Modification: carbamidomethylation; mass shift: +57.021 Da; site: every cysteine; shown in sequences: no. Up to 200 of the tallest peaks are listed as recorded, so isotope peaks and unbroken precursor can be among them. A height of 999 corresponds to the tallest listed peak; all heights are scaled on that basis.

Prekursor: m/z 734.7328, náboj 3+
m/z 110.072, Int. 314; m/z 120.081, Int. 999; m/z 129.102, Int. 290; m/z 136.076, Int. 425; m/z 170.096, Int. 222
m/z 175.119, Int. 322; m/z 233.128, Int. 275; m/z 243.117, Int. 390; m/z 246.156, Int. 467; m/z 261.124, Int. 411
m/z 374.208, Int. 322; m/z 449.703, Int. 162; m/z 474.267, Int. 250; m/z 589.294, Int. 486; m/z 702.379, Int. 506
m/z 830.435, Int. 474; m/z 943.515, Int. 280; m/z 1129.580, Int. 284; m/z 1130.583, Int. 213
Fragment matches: 120.081 is imm(F), 136.076 is imm(Y), 175.119 is y1, 233.128 is a2, 246.156 is y2, 261.124 is b2, 374.208 is b3, 474.267 is y4, 589.294 is y5, 702.379 is y6, 830.435 is y7, 943.515 is y8, 1129.580 is y10, 1130.583 is y10 iso1
Top candidate: PYILTAPGFLGEIQLDVEAR (0.99)
Elemental formula: C102H160N24O30; Calculated monoisotopic mass: 2201.1732 Da; Intensity explained: 81%; Organism: Equus caballus; Residues the ladder does not order: P1-Y2, L4-L10, G11-E12, V17-E18

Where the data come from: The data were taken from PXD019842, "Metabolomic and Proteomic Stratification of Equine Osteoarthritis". Organism of origin: Equus caballus. Sample details: material: synovial fluid; extract: ProteoMiner depleted. Protease: trypsin. Data acquired on Q Exactive.